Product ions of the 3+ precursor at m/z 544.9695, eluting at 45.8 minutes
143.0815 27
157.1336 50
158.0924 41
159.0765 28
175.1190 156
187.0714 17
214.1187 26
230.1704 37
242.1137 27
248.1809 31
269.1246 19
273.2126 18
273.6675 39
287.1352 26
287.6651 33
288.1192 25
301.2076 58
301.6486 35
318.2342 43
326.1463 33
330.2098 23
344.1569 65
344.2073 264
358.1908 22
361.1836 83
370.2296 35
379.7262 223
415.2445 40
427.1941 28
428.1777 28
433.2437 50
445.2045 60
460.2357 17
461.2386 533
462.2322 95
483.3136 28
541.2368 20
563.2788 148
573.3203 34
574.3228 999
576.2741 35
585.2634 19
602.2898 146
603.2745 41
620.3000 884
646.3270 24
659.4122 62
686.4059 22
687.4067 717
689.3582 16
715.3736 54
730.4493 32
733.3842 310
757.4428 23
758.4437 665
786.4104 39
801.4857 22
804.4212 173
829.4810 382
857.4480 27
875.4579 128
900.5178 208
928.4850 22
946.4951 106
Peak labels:
175.1190	y1 +R
361.1836	y3 +GE
462.2322	y4 +T
563.2788	y5 +T
620.3000	y6 +G
733.3842	y7 +L
804.4212	y8 +A
875.4579	y9 +A
946.4951	y10 +A
301.2076	b1 +(tmt)-A
461.2386	b2 +C(cam)
574.3228	b3 +L
687.4067	b4 +L
758.4437	b5 +A
829.4810	b6 +A
900.5178	b7 +A
158.0924	y1-NH3
287.1352	y2-NH3
344.1569	y3-NH3
445.2045	y4-NH3
602.2898	y6-H2O
603.2745	y6-NH3
301.6486	y6-H2O++
715.3736	y7-H2O
358.1908	y7-H2O++
786.4104	y8-H2O
857.4480	y9-H2O
928.4850	y10-H2O
273.2126	a1
433.2437	a2
659.4122	a4
730.4493	a5
801.4857	a6
143.0815	int. AA
159.0765	int. GT
187.0714	int. GE
214.1187	int. AAA
288.1192	int. TGE
230.1704	whole tag
First choice: (tmt)-AC(cam)LLAAALGTTGER, secure
Modified residues: a TMT 6/10/11-plex tag on the N-terminus and carbamidomethylation on C2 | Calculated mass: 1631.8868 Da | Bonds covered: 12 of 13 | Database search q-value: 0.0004 | Taxon: Rattus norvegicus

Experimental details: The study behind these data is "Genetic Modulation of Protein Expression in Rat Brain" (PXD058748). Organism(s): Rattus norvegicus. Recorded for this sample: material: whole brain. Peptides were generated by digestion with trypsin. The peptide ions were fragmented by HCD; the mass spectrometer was Orbitrap Fusion.